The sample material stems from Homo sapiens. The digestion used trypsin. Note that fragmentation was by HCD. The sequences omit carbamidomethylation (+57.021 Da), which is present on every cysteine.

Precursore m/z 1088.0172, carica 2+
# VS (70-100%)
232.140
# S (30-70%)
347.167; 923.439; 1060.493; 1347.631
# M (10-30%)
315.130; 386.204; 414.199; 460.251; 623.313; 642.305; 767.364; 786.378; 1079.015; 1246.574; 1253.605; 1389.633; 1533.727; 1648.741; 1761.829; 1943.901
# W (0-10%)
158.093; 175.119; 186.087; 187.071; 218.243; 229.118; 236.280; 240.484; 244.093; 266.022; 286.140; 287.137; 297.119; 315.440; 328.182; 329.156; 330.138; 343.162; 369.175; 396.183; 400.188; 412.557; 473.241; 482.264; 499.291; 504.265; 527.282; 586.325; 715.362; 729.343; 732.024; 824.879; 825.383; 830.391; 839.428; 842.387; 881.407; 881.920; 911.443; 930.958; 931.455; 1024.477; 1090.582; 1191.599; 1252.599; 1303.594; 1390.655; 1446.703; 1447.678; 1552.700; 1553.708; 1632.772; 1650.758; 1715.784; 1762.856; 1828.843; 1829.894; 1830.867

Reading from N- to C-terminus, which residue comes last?
Arginine (R).

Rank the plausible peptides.
AGGEVIDSVTWHHYYLN(deam)GR 0.99

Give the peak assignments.
158.093 is a3, 175.119 is y1, 186.087 is b3, 187.071 is internal-GE, 229.118 is internal-EV, 232.140 is y2, 244.093 is internal-GGE, 286.140 is internal-GEV, 287.137 is a4, 297.119 is b4-H2O, 315.130 is b4, 329.156 is y3-H2O, 330.138 is y3-NH3, 343.162 is internal-GGEV, 347.167 is y3, 386.204 is a5, 396.183 is b5-H2O, 414.199 is b5, 460.251 is y4, 499.291 is a6, 527.282 is b6, 623.313 is y5, 642.305 is b7, 729.343 is b8, 767.364 is y12^2, 786.378 is y6, 824.879 is y13^2, 881.407 is y14^2, 911.443 is b10-H2O, 923.439 is y7, 930.958 is y15^2, 1060.493 is y8, 1079.015 is precursor-H2O^2, 1246.574 is y9, 1252.599 is b12, 1253.605 is b12 13C, 1347.631 is y10, 1389.633 is b13, 1446.703 is y11, 1533.727 is y12, 1552.700 is b14, 1648.741 is y13, 1715.784 is b15, 1761.829 is y14, 1828.843 is b16, 1943.901 is b17

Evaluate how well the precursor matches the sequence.
We calculate m/z 1088.0163, so the error is +0.8 ppm.

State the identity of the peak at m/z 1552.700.
The ion observed at m/z 1552.700 is b14. It represents the first 14 residues (AGGEVIDSVTWHHY), charge 1+.